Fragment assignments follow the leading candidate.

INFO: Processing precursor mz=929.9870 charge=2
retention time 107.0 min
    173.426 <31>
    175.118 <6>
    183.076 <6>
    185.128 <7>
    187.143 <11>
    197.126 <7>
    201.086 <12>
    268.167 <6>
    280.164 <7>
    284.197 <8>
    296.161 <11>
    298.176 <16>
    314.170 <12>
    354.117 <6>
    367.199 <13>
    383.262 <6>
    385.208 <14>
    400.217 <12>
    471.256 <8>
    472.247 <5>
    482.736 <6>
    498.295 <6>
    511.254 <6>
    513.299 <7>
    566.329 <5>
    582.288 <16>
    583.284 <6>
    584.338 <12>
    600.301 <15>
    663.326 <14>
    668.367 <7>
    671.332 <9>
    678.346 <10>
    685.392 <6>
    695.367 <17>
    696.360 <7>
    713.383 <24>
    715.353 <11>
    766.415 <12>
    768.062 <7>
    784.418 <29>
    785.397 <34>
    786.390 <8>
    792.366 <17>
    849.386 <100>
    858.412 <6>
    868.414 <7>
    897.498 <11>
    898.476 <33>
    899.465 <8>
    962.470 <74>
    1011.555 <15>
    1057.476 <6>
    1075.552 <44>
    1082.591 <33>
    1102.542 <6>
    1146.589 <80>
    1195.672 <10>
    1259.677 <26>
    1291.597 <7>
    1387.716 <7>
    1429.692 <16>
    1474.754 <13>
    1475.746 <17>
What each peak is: 175.118 = y1, 663.326 = y5, 792.366 = y6, 849.386 = y7, 962.470 = y8, 1075.552 = y9, 1146.589 = y10, 1259.677 = y11, 1387.716 = y12, 1474.754 = y13, 201.086 = b2, 314.170 = b3, 385.208 = b4, 600.301 = b6, 713.383 = b7, 784.418 = b8, 897.498 = b9, 898.476 = y8-CH4SO, 1011.555 = y9-CH4SO, 1082.591 = y10-CH4SO, 1195.672 = y11-CH4SO, 183.076 = b2-H2O, 296.161 = b3-H2O, 367.199 = b4-H2O, 582.288 = b6-H2O, 695.367 = b7-H2O, 696.360 = b7-NH3, 766.415 = b8-H2O, 185.128 = internal-AL, 284.197 = internal-IIG, 400.217 = internal-LASQ, 1475.746 = y13 isotope
Best match: EALASQIAIIGENM[Oxidation]NIR
Chance of being right: 99%
Competing matches: nothing close
Mods: oxidation on M14
Calculated mass: 1857.9618 Da
Matched intensity: 71%
Order not fixed by the main ion series: E1-A2, N13-I16

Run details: Sample details: material: cell lysate; treatment: vehicle (DMSO); time: 4 h. The enzyme used for digestion was trypsin. These spectra were measured on Orbitrap Fusion.